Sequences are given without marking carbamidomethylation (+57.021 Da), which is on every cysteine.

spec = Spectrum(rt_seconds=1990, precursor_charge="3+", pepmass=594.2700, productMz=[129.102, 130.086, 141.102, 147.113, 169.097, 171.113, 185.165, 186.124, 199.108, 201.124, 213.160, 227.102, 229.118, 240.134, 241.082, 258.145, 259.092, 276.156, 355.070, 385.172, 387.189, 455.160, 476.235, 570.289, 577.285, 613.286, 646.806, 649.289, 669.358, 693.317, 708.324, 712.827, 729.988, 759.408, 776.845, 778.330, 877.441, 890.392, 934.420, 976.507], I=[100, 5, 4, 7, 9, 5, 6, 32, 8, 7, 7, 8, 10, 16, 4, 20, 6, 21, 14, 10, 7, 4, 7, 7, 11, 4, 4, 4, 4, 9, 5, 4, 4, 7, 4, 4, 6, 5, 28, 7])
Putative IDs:
- VEEMTEKPEMTAEEK | near certain, 99%
PTMs: none
Molecular formula: C73H121N17O30S2
Calculated mass: 1779.7907 Da
Mass error: -1.4 ppm
Matched intensity: 54%
Protein: Cilia- and flagella-associated protein 36 (CFAP36, Q96G28)
Protein's organism: Homo sapiens
Precursor neutral mass: 1779.788 Da
Order not shown by the fragments: V1-E2, E3-M4, T5-K7, P8-E9, A12-E13
Interpreted peaks: y1-H2O+ (129.102), y8+ (934.420), y2+ (276.156), y2-H2O+ (258.145), y5+ (577.285), b2+ (229.118), y1+ (147.113), y4+ (476.235), a2+ (201.124), y3-H2O+ (387.189), y1-NH3+ (130.086), y6+ (708.324), y11++ (646.806), y13++ (776.845)

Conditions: The material is from Homo sapiens. Tandem mass spectra were obtained by HCD.